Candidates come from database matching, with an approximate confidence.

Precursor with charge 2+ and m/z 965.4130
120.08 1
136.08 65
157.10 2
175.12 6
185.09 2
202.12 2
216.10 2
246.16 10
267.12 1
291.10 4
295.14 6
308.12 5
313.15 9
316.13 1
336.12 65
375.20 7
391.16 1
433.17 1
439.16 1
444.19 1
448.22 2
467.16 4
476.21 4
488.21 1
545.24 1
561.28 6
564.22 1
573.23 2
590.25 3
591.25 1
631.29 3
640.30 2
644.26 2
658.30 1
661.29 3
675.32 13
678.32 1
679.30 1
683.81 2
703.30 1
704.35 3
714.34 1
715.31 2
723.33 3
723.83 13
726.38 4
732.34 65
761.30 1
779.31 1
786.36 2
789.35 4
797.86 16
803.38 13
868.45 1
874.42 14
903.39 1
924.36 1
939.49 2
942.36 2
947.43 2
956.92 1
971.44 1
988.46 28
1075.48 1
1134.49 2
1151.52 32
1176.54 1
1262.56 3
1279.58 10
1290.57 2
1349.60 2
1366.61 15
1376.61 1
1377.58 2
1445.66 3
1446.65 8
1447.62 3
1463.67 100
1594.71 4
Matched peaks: y_1 = 175.12 | y_2 = 246.16 | y_3 = 375.20 | y_4 = 561.28 | y_5 = 675.32 | y_6 = 803.38 | y_7 = 874.42 | y_8 = 988.46 | y_9 = 1151.52 | y_10 = 1279.58 | y_11 = 1366.61 | y_11++ = 683.81 | y_12 = 1463.67 | y_12++ = 732.34 | y_13 = 1594.71 | y_13++ = 797.86 | b_3 = 336.12 | b_4 = 467.16 | b_5 = 564.22 | b_7 = 779.31 | b_8 = 942.36 | y_5-NH3 = 658.30 | y_6-NH3 = 786.36 | y_8-NH3 = 971.44 | y_9-NH3 = 1134.49 | y_10-NH3 = 1262.56 | y_10-H2O++ = 631.29 | y_11-NH3 = 1349.60 | y_12-H2O = 1445.66 | y_12-NH3 = 1446.65 | y_12-H2O++ = 723.33 | y_12-NH3++ = 723.83 | y_13-NH3++ = 789.35 | b_7-H2O = 761.30 | b_8-H2O = 924.36 | a_3 = 308.12 | a_4 = 439.16 | PS-CO internal = 157.10 | PS internal = 185.09 | SQ internal = 216.10 | PSQ-H2O internal = 295.14 | PSQ internal = 313.15 | WE internal = 316.13 | MPSQ internal = 444.19 | PSQY internal = 476.21 | PSQYN internal = 590.25 | PSQYNA internal = 661.29 | imm. Y = 136.08
Suggested sequence: DGYMPSQYNAQNWEAR
Conf.: high, 99%
Modifications: none; Chemical formula: C83H116N24O28S; Theoretical neutral mass: 1928.8112 Da; Mass error: +0.1 ppm; Intensity explained: 91%; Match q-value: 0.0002; Protein's organism: Rattus norvegicus; Observed mass: 1928.811 Da; Residues whose order the peaks leave open: D1-Y3

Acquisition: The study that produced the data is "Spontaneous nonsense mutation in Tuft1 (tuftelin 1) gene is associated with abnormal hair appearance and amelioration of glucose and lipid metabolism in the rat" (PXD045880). Source species: Rattus norvegicus. Conditions of this sample: strain: BXH6 recombinant inbred; material: liver; genotype: Tuft1 nonsense mutant. Digestion enzyme: trypsin. Tandem mass spectra were obtained on Orbitrap Exploris 480 by means of HCD fragmentation.